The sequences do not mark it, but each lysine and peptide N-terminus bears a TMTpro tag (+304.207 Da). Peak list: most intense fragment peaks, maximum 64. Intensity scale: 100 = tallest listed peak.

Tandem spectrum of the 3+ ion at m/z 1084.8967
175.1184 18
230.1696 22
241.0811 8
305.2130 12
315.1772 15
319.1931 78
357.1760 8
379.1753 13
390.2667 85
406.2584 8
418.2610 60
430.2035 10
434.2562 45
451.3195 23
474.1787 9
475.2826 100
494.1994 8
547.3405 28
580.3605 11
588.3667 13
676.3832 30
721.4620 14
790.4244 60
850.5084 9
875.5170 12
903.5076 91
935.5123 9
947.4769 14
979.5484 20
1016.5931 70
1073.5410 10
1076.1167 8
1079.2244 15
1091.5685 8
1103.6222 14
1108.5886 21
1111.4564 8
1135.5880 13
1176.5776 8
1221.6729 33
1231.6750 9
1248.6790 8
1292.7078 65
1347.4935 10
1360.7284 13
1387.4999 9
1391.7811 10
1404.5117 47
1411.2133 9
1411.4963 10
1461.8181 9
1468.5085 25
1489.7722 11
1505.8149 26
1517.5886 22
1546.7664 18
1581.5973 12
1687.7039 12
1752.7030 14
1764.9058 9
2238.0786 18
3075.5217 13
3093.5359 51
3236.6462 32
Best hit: ELENLLSQEEEENVALEEENKR
Confidence: 99%
PTMs: only the fixed ones | Elemental formula: C125[13C]14H228N32[15N]4O52 | Precursor error: +0.9 ppm | Cleavages seen: 19 of 21 | From protein: Golgb1 protein (Golgb1, B2RWW2) | Location: 2400-2421 | Observed mass: 3251.668 Da | Residues whose order the peaks leave open: N20-K21
Identified fragments:
* 903.5076 = b(5)
* 1016.5931 = b(6)
* 1292.7078 = y(8)
* 790.4244 = b(4)
* 434.2562 = b(1)
* 1221.6729 = y(7)
* 676.3832 = b(3)
* 547.3405 = b(2)
* 1505.8149 = y(10)
* 1108.5886 = y(6)
* 979.5484 = y(5)
* 175.1184 = y(1)
* 1079.2244 = prec-NH3^3
* 1103.6222 = b(7)
* 721.4620 = y(3)
* 1360.7284 = b(9)
* 305.2130 = cleaved tag
* 875.5170 = a(5)
* 1489.7722 = b(10)
* 1391.7811 = y(9)
* 850.5084 = y(4)
* 1231.6750 = b(8)
* 474.1787 = int. SQEE
* 406.2584 = a(1)
* 1091.5685 = y(6)-NH3
* 357.1760 = int. LEN

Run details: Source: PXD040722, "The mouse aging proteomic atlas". The sample under study is from Mus musculus. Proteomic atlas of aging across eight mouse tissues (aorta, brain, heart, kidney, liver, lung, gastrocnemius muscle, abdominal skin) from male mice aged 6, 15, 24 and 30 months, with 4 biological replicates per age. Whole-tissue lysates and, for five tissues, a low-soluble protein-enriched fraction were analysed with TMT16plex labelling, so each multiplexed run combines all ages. Recorded for this sample: strain: C57BL/6J; genotype: wild type; mixed in run: ages 6, 15, 24 and 30 months. The protease used was trypsin. The mass spectrometer used for acquisition was Orbitrap Fusion Lumos.